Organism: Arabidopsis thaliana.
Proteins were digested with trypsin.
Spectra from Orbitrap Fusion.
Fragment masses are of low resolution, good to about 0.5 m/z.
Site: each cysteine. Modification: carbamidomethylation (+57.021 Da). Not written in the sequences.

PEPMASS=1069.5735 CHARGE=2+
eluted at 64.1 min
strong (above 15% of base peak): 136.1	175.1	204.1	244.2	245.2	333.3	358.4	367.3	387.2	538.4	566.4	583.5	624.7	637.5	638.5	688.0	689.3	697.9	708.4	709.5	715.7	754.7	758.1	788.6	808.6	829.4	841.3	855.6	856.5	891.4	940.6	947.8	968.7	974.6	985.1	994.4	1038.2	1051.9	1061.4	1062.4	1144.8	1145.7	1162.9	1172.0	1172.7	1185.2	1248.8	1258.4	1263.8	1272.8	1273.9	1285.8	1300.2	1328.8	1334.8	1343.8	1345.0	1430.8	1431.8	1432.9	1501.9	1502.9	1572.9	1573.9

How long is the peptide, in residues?
A total of 21 residues.

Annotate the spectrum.
y1 175.1 | y3 333.3 | y6 689.3 | y7 788.6 | y9 974.6 | y11 1144.8 | y12 1272.8 | y13 1343.8 | y14 1430.8 | y15 1501.9 | y16 1572.9 | y17²⁺ 855.6 | y18²⁺ 891.4 | y19²⁺ 947.8 | b3 358.4 | b5 566.4 | b6 637.5 | b7 708.4 | b10 994.4 | b15-H2O 1431.8 | a5 538.4 | b6 iso1 638.5 | b7 iso1 709.5 | y11 iso1 1145.7 | y13 iso1 1345.0 | y15 iso1 1502.9

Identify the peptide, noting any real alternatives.
1. LMLAHAASAQGISVVEQVTGR (secure)

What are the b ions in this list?
b3, b5, b6, b7 and b10.